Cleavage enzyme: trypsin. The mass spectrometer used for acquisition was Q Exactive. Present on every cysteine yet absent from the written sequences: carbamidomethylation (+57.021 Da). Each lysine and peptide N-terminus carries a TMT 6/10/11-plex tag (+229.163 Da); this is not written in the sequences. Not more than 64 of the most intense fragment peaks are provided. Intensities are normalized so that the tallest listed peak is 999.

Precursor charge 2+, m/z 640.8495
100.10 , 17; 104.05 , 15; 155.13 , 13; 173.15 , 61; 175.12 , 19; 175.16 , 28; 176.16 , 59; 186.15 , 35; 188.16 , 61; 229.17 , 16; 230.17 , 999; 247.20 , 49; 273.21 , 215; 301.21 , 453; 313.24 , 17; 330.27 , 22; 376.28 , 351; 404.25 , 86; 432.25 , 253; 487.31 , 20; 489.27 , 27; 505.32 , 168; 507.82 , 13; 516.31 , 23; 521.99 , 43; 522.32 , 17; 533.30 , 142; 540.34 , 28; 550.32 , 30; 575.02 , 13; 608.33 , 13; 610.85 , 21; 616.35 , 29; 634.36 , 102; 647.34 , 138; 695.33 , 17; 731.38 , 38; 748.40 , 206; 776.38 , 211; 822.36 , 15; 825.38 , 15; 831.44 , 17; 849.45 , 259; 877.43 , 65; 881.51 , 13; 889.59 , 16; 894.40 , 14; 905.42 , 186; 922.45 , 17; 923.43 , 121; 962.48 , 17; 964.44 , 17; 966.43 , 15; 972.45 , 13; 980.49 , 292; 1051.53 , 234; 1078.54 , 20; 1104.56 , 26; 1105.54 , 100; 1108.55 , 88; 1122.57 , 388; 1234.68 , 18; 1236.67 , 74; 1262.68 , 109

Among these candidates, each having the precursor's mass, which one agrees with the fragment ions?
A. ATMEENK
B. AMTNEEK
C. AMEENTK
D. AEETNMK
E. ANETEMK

Option B, AMTNEEK. b and y ions that find a matching peak: 6 for A, 12 for B, 6 for C, 4 for D and 4 for E.

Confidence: confident
Assignments: 376.28 y1, 505.32 y2, 634.36 y3, 748.40 y4, 849.45 y5, 980.49 y6, 301.21 b1, 432.25 b2, 533.30 b3, 647.34 b4, 776.38 b5, 905.42 b6, 487.31 y2-H2O, 616.35 y3-H2O, 731.38 y4-NH3, 831.44 y5-H2O, 962.48 y6-H2O, 273.21 a1, 404.25 a2, 877.43 a6, 104.05 imm M, 230.17 cleaved tag